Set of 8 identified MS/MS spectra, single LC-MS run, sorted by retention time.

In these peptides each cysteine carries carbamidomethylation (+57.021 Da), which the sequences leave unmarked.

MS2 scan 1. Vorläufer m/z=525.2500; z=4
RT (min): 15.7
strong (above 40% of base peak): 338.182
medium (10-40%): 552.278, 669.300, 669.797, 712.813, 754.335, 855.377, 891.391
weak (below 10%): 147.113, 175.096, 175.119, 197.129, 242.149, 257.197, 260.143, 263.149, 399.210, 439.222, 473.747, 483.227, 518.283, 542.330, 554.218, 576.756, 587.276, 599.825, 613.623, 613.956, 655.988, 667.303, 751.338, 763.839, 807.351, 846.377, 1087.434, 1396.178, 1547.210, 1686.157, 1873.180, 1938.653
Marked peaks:
175.119  y1 +R
338.182  y2 +Y
552.278  y4 +VD
667.303  y5 +D
754.335  y6 +S
891.391  y7 +H
576.756  y9++ +NF
669.300  y11++ +GQ
712.813  y12++ +S
855.377  y15++ +PST
655.988  y17+++ +KK
260.143  b2 +MK
587.276  b16+++
846.377  y15-H2O++
257.197  internal KK
669.797  y11++ 13C
Top hit: MKKPSTSGQNFHSDVDYR as its M+1 isotope (90%)

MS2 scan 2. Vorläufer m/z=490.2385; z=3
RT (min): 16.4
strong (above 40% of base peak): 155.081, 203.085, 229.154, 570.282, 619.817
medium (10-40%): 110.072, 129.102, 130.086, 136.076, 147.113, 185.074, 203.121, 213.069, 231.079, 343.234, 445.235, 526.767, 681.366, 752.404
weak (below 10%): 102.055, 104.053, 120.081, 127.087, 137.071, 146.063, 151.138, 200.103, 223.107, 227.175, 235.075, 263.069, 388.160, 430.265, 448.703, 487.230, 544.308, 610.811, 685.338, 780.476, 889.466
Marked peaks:
147.113  y1 +K
343.234  y3 +PV
430.265  y4 +S
544.308  y5 +N
681.366  y6 +H
752.404  y7 +A
889.466  y8 +H
445.235  y8++
526.767  y9++ +Y
570.282  y10++ +S
619.817  y11++ +V
685.338  y12++ +M
231.079  b2 +[Acetyl]-GM
129.102  y1-H2O
130.086  y1-NH3
229.154  y2-NH3
610.811  y11-H2O++
213.069  b2-H2O
203.085  a2
388.160  internal SYH
487.230  internal VSYH
104.053  imm. M
110.072  imm. H
136.076  imm. Y
Top hit: [Acetyl]-GMVSYHAHNSPVK (99%)

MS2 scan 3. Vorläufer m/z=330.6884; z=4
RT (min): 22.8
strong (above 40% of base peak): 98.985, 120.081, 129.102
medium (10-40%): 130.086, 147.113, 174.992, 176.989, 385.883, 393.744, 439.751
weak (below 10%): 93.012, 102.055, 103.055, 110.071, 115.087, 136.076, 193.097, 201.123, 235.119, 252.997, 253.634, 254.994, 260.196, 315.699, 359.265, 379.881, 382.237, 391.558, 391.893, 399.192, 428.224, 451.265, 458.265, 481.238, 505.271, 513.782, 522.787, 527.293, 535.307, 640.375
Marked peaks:
147.113  y1 +K
260.196  y2 +L
359.265  y3 +V
315.699  y5++ +RD
393.744  y7++ +GV
458.265  y8++ +E
522.787  y9++ +E
391.558  y10+++ +K
481.238  b8++
129.102  y1-H2O
130.086  y1-NH3
513.782  y9-H2O++
428.224  internal GVRD
102.055  imm. E
120.081  imm. F
391.893  y10+++ 13C
Top hit: FKEEGVRDVLK (99%)

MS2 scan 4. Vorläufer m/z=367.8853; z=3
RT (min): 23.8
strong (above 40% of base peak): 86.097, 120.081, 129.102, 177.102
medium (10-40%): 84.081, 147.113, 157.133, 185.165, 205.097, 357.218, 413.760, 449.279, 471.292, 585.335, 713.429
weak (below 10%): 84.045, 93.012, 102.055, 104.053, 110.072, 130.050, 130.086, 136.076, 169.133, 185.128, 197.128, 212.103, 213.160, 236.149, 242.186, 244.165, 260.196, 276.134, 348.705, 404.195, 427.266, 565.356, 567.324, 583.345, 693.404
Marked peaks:
147.113  y1 +K
260.196  y2 +I
471.292  y4 +PN
236.149  y4++
585.335  y5 +N
713.429  y6 +K
357.218  y6++
413.760  y7++ +L
449.279  y8++ +A
205.097  b2 +GF
276.134  b3 +A
129.102  y1-H2O
130.086  y1-NH3
242.186  y2-H2O
348.705  y6-NH3++
177.102  a2
157.133  internal AL-CO
185.128  internal AL
212.103  internal NP
427.266  internal ALKN
84.081  imm. K-NH3
86.097  imm. L/I
120.081  imm. F
Top hit: GFALKNPNIK (99%)

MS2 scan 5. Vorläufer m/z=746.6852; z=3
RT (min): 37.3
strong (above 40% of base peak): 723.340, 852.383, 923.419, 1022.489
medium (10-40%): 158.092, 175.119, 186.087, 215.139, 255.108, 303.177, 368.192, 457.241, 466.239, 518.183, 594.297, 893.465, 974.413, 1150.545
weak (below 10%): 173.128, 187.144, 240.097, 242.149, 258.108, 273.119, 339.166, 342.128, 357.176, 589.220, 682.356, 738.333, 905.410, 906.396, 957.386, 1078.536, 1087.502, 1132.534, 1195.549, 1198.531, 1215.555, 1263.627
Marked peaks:
175.119  y1 +R
303.177  y2 +Q
466.239  y3 +Y
594.297  y4 +Q
723.340  y5 +E
852.383  y6 +E
923.419  y7 +A
1022.489  y8 +V
1150.545  y9 +Q
1263.627  y10 +L
186.087  b2 +NA
273.119  b3 +S
457.241  b5 +LA
974.413  b10
1087.502  b11 +L
1215.555  b12 +Q
905.410  y7-H2O
906.396  y7-NH3
1132.534  y9-H2O
738.333  y12-NH3++
255.108  b3-H2O
368.192  b4-H2O
957.386  b10-NH3
1198.531  b12-NH3
158.092  a2
240.097  internal EQ-H2O
242.149  internal LQ
258.108  internal EQ
357.176  internal DLQ
Top hit: NASLASSNNDLQVAEEQYQR as its M+1 isotope (90%)

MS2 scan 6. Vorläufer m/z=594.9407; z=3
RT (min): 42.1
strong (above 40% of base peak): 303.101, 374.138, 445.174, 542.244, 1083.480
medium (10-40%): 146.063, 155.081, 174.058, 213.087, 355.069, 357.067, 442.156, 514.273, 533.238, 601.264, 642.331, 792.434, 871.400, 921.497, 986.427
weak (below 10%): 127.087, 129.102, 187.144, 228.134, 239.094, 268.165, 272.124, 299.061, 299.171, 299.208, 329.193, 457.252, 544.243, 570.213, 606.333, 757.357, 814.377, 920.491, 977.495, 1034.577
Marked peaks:
329.193  y3 +GPR
457.252  y5 +GA
514.273  y6 +G
642.331  y7 +Q
757.357  y8 +D
814.377  y9 +G
871.400  y10 +G
986.427  y11 +D
1083.480  y12 +P
542.244  y12++
174.058  b1 +[Acetyl]-M
303.101  b2 +E
374.138  b3 +A
445.174  b4 +A
544.243  b5 +V
601.264  b6 +G
533.238  y12-H2O++
146.063  a1
127.087  internal GP-CO
155.081  internal GP
213.087  internal PD
228.134  internal AVG
272.124  internal EAA
299.171  internal AAVG
442.156  internal PDGGD
570.213  internal PDGGDQ
Top hit: [Acetyl]-MEAAVGVPDGGDQGGAGPR (99%)

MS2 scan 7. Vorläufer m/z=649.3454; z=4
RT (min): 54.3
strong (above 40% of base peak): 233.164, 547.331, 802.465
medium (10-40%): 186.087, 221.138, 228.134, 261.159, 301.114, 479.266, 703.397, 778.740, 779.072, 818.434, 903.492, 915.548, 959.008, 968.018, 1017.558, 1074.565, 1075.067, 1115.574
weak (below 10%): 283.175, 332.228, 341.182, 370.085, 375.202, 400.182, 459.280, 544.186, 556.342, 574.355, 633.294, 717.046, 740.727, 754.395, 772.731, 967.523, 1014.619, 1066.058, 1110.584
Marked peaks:
332.228  y3 +GKK
574.355  y5 +EL
703.397  y6 +E
802.465  y7 +V
915.548  y8 +L
1014.619  y9 +V
556.342  y10++ +P
818.434  y15++
903.492  y17++ +GI
967.523  y18++ +Q
1074.565  y20++ +DV
261.159  b2 +FL
375.202  b3 +N
547.331  y10-H2O++
959.008  y18-NH3++
1066.058  y20-NH3++
233.164  a2
186.087  internal NA
228.134  internal LN
301.114  internal NAD
400.182  internal NADV
968.018  y18++ 13C
1075.067  y20++ 13C
Top hit: FLNADVQGIHSENGPVLVEELGKK as its M+1 isotope (90%)

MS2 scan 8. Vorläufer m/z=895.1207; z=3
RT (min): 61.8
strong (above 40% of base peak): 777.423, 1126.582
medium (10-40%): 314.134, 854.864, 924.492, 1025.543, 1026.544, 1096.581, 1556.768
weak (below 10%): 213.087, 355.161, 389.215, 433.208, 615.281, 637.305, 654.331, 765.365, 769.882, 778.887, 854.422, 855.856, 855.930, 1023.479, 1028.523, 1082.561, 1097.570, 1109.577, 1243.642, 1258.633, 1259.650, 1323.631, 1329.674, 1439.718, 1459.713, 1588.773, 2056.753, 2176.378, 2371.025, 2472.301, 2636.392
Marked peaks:
777.423  y7
389.215  y7++
924.492  y8 +F
1025.543  y9 +T
1096.581  y10 +A
1243.642  y11 +F
1459.713  y13 +TD
1556.768  y14 +P
778.887  y14++
1126.582  b11
1439.718  b14 +PTD
769.882  y14-H2O++
213.087  b2-H2O
654.331  b13-NH3++
314.134  internal PTD
433.208  internal TFPS
1026.544  y9 13C
Top hit: ETVSQRPGATVPTDFATFPSSAFLR as its M+1 isotope (90%)

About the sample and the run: The sample was sourced from Homo sapiens. Sample details: strain: A549; material: cells; treatment: TNF-alpha; extract: FLAG-TNF receptor complex pull-down, in-gel digestion; method: SILAC labelling; fraction: 2. The proteins were cleaved with trypsin. Fragmentation used: HCD.